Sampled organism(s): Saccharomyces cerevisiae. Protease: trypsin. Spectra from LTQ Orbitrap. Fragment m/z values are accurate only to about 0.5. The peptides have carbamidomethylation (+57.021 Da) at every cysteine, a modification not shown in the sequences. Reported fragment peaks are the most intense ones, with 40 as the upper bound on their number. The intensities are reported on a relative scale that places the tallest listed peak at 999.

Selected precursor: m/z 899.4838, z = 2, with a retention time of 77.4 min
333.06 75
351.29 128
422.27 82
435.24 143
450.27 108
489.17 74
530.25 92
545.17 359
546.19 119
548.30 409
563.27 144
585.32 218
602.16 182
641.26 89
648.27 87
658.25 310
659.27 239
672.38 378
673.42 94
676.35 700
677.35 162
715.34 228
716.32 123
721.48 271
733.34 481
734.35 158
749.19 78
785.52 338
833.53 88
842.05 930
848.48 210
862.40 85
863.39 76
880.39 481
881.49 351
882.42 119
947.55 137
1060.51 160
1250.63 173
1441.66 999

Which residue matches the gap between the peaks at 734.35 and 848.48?
The distance between the peaks is 114.13, which fits the residue mass of asparagine (N), 114.04.

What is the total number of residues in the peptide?
16 amino acid residues.

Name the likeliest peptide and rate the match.
1. DLKPGNLLVNADCQLK (0.99)

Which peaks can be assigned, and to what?
548.30 -> y4, 734.35 -> y6, 848.48 -> y7, 947.55 -> y8, 1060.51 -> y9, 1441.66 -> y13, 785.52 -> y14^2, 842.05 -> y15^2, 1250.63 -> b12, 530.25 -> y4-18, 833.53 -> b8-18, 721.48 -> b7-17 or y13^2